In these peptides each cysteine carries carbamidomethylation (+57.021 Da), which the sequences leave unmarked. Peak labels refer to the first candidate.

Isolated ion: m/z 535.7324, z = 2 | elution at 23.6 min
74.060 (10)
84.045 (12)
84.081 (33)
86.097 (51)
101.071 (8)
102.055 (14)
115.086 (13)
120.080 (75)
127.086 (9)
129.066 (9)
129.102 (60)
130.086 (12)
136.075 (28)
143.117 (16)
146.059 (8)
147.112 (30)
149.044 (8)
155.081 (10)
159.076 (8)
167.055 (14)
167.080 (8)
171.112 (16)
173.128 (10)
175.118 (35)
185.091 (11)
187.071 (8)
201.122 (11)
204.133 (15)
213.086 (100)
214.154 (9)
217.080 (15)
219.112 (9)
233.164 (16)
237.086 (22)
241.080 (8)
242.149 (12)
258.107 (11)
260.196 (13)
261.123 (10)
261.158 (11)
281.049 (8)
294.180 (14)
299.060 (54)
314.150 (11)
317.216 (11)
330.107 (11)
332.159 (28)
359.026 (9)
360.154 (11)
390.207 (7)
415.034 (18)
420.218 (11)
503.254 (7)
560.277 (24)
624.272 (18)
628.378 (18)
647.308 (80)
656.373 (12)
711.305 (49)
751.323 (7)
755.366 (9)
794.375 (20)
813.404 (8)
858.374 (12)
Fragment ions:
m/z 175.118: y1 +R
m/z 420.218: y4 +SSA
m/z 624.272: y6 +GM[+15.9949]
m/z 711.305: y7 +S
m/z 858.374: y8 +F
m/z 213.086: b2 +[+26.0157]-AD
m/z 360.154: b3 +F
m/z 503.254: y5-CH4SO
m/z 560.277: y6-CH4SO
m/z 647.308: y7-CH4SO
m/z 794.375: y8-CH4SO
m/z 185.091: a2
m/z 332.159: a3
m/z 120.080: imm. F
Assignment: [+26.0157]-ADFSGM[+15.9949]SSAR
Est. probability: 85%
Not ruled out: none in contention
Theoretical neutral mass: 1069.4499 Da | Precursor error: +0.4 ppm | Bonds covered: 5 of 9

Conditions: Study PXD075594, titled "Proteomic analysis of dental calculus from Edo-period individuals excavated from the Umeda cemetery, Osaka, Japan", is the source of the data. Sample origin: Homo sapiens. Sample details: material: dental calculus (archaeological). The proteins were cleaved with trypsin. MS instrument: Q Exactive Plus | fragmentation: HCD.